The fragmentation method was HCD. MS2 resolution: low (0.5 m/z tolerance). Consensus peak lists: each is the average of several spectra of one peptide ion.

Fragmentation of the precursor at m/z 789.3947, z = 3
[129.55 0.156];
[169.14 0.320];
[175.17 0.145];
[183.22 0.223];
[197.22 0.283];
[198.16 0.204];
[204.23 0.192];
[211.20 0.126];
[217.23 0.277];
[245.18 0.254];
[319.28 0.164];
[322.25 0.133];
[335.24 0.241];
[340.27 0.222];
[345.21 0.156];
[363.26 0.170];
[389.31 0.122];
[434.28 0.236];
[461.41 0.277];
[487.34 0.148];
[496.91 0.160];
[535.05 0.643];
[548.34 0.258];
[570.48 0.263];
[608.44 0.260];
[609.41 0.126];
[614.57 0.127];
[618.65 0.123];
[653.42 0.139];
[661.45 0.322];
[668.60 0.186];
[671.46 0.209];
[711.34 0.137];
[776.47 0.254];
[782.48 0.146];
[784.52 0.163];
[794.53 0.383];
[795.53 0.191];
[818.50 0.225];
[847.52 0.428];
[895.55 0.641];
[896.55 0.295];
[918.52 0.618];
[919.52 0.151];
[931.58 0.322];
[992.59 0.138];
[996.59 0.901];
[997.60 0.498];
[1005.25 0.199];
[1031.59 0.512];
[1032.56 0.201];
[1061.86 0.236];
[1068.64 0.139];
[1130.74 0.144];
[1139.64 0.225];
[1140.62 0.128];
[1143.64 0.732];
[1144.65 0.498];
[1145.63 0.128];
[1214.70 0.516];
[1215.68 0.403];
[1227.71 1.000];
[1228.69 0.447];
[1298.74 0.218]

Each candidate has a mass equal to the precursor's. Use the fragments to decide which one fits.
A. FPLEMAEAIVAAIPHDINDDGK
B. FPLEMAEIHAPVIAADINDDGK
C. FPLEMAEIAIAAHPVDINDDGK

Answer: B

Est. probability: 99%
Fragment annotation: 204.23: y2, 217.23: a2, 245.18: b2, 319.28: y3, 340.27: b3-H2O, 434.28: y4, 487.34: b4, 535.05: b9^2, 548.34: y5, 570.48: b10^2, 614.57: y12^2, 661.45: y6, 668.60: b12^2, 671.46: b6-H2O, 776.47: y7, 818.50: b7, 847.52: y8, 918.52: y9, 919.52: y9 isotope, 931.58: b8, 1005.25: y19^2, 1031.59: y10, 1032.56: y10 isotope, 1061.86: y20^2, 1068.64: b9, 1130.74: y11, 1139.64: b10, 1140.62: b10 isotope, 1227.71: y12, 1228.69: y12 isotope, 1298.74: y13